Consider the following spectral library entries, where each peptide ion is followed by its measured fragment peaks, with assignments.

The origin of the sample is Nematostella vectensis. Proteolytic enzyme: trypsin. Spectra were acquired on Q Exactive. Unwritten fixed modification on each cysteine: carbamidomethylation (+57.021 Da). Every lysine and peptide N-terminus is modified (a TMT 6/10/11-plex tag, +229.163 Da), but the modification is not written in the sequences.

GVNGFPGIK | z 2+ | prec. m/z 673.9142
100.103:4|101.071:3|110.071:32
120.081:13 "immonium F"|136.075:12|141.102:7
155.081:7 "internal PG"|158.135:7|169.097:6
175.118:10|176.159:16|188.159:11
226.118:7|229.154:3|230.170:99 "intact tag"
248.180:20|259.196:6 "a1"|284.123:9
287.191:23 "b1"|331.217:4|341.145:7
343.254:3|358.264:18 "a2"|359.212:10
376.275:55 "y1"|386.259:21 "b2"|401.203:3
447.221:4|485.308:4|486.304:15
489.358:8 "y2"|500.302:16 "b3"|546.378:10 "y3"
550.265:6|557.323:26 "b4"|578.262:12
643.432:100 "y4"|647.427:4|652.382:5
659.368:3|664.907:6 "p-H2O++"|665.398:22 "p-NH3++"
676.396:45 "a5"|697.380:4|704.391:54 "b5"
790.340:27|790.498:8 "y5"|801.439:3 "b6"
847.521:10 "y6"|858.463:14 "b7"|943.556:9 "a8"
944.538:3 "y7-NH3"|946.429:12|961.564:15 "y7"
971.545:11 "b8"|988.604:7|989.551:4
1057.651:4|1060.629:4 "y8"|1117.658:11
1171.676:7|1188.693:34|1189.688:76
1282.672:3
Confidence: high, 99%

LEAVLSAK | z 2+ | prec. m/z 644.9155
104.053:2|110.071:13|120.080:7
133.042:2|136.075:6|158.092:1
158.134:7|175.118:5|176.159:16
188.158:9|219.146:2|229.166:2
230.169:100 "intact tag"|248.179:11|300.154:2 "internal EAV"
301.205:1|301.242:2|315.258:16 "a1"
330.268:1|343.253:27 "b1"|376.274:32 "y1"
377.214:2|412.310:3|440.306:3
442.320:1|444.299:7 "a2"|447.311:15 "y2"
457.331:2|472.295:33 "b2"|507.314:3
515.337:4 "a3"|534.342:30 "y3"|543.332:36 "b3"
563.299:2|566.347:2|568.364:2
588.425:2|614.404:8 "a4"|620.396:2
642.399:34 "b4"|647.426:32 "y4"|660.406:2
669.415:2|721.443:3|727.486:1 "a5"
746.493:14 "y5"|755.481:21 "b5"|789.444:1
814.516:2 "a6"|817.529:16 "y6"|824.502:3 "b6-H2O"
842.513:10 "b6"|849.500:2|895.541:6 "b7-H2O"
913.542:4|928.569:1 "y7-H2O"|931.557:4
946.570:19 "y7"|1059.649:12|1113.666:7
1130.689:22|1131.688:73|1159.679:2
1270.809:5
Confidence: high, 99%

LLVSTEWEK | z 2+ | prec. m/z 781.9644
100.103:2|110.071:2|136.075:1
158.136:4|159.091:3 "immonium W"|176.159:15
185.164:1|188.159:8|219.146:2
229.166:3|229.184:1|230.169:100 "intact tag"
248.180:2|313.242:1|315.258:27 "a1"
330.269:1|342.250:2|342.269:2
343.253:64 "b1"|376.274:39 "y1"|428.342:8 "a2"
456.337:56 "b2"|487.306:2 "y2-H2O"|505.317:18 "y2"
527.410:6 "a3"|534.267:2|555.405:32 "b3"
614.440:1 "a4"|624.426:2 "b4-H2O"|642.436:13 "b4"
691.395:26 "y3"|703.397:2|715.489:2 "a5"
725.474:4 "b5-H2O"|743.484:7 "b5"|763.948:1
802.426:2 "y4-H2O"|820.437:10 "y4"|844.533:3 "a6"
851.389:3|854.516:4 "b6-H2O"|872.526:20 "b6"
921.485:12 "y5"|950.460:1|990.508:2 "y6-H2O"
1008.517:37 "y6"|1030.610:3 "a7"|1058.604:7 "b7"
1063.546:2|1089.572:1 "y7-H2O"|1107.586:22 "y7"
1159.650:1 "a8"|1187.648:10 "b8"|1202.663:1 "y8-H2O"
1205.660:3|1220.669:22 "y8"|1248.661:2
1333.753:8|1361.761:1|1387.771:6
1404.791:16|1405.788:55|1518.891:3
1544.903:10
Confidence: high, 99%

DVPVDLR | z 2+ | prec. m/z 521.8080
110.071:10|112.087:2 "immonium R-NH3"|115.086:2
116.070:2|120.080:4|136.075:2
156.112:5|158.092:5 "y1-NH3"|175.118:23 "y1"
176.159:3|188.159:3|197.128:1 "internal VP"
201.123:2|230.169:25 "intact tag"|247.195:1
248.179:10|253.165:1|270.191:1 "y2-H2O"
271.161:1|271.175:7 "y2-NH3"|273.211:2
288.201:100 "y2"|312.153:3 "internal PVD"|315.258:1
329.751:1|345.195:25 "b1"|376.273:4
386.201:1 "y3-NH3"|416.269:11 "a2"|433.295:1
443.794:2|444.264:25 "b2"|457.790:1
465.312:2|507.822:2|512.802:1 "p-H2O++"
530.346:2|541.316:3 "b3"|599.347:3 "y5"
612.388:2 "a4"|640.385:5 "b4"|657.410:1
683.425:2|685.497:2|698.416:11 "y6"
700.453:3|755.409:42 "b5"|799.577:2
813.438:1|884.478:3|885.477:11
885.566:2|962.641:1
Confidence: high, 99%

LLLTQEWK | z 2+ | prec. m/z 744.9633
101.071:4 "immonium Q"|102.055:3 "immonium E"|110.071:12
120.080:10|136.075:11|158.135:4
159.091:5 "immonium W"|162.054:3|169.132:8
175.118:7|176.159:17|183.148:7
188.159:11|197.128:7|211.143:4
219.146:4|230.169:100 "intact tag"|246.155:4
248.179:11|315.128:3|315.257:25 "a1"
330.232:3|343.252:47 "b1"|358.227:7
362.719:3|376.274:33 "y1"|428.342:5 "a2"
447.311:5|456.336:39 "b2"|480.312:4
505.306:5|562.352:22 "y2"|569.419:19 "b3"
594.379:4|626.443:3|627.380:7
652.456:3 "b4-H2O"|663.386:7|670.470:10 "b4"
677.904:3|687.384:5|691.393:9 "y3"
712.943:30|722.948:5|735.953:5 "p-H2O++"
776.467:4|780.519:4 "b5-H2O"|794.496:3
798.525:9 "b5"|802.423:3 "y4-NH3"|819.451:13 "y4"
865.533:6|899.573:3 "a6"|920.497:18 "y5"
927.565:17 "b6"|1033.584:15 "y6"|1067.657:3
1113.645:3 "b7"|1146.663:18 "y7"|1259.748:8
1266.749:4|1313.774:11|1330.791:10
1331.782:62
Confidence: high, 99%